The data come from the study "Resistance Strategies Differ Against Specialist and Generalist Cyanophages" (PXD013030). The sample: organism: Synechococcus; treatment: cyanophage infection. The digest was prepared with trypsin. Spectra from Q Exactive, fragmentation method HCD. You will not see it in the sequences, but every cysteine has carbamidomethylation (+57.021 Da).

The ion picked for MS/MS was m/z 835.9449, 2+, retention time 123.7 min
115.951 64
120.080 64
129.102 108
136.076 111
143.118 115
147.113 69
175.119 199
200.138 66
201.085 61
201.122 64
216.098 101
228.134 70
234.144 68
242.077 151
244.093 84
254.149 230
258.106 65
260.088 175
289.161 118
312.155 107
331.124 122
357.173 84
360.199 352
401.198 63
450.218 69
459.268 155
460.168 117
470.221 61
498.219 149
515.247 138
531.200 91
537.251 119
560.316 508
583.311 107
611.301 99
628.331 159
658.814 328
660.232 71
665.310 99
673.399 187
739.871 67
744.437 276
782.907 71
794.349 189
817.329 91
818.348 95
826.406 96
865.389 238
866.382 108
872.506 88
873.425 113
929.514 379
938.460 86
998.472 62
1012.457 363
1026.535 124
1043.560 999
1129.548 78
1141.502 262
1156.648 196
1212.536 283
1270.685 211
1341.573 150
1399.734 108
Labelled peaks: y1+ (175.119), internal-NI-CO (200.138), internal-SI (201.122), internal-EN-CO (216.098), internal-NI (228.134), internal-EN (244.093), b3-H2O+ (254.149), y2+ (289.161), y3+ (360.199), b4+ (401.198), y4+ (459.268), b5-NH3+ (498.219), b5+ (515.247), y5+ (560.316), b6-NH3+ (611.301), b6+ (628.331), y6+ (673.399), y7+ (744.437), y9+ (929.514), y10-NH3+ (1026.535), y10+ (1043.560), y11+ (1156.648), y12+ (1270.685), y13+ (1399.734)
Candidate: ASIENINGQAITVANR
Confidence in the match: confident
PTMs: none
Chemical formula: C69H119N23O25
Precursor mass error: +0.3 ppm
Share of listed intensity explained: 51%
Bond coverage: 12 of 15
Neutral mass: 1669.875 Da
Order not fixed by the main ion series: A1-I3, G8-Q9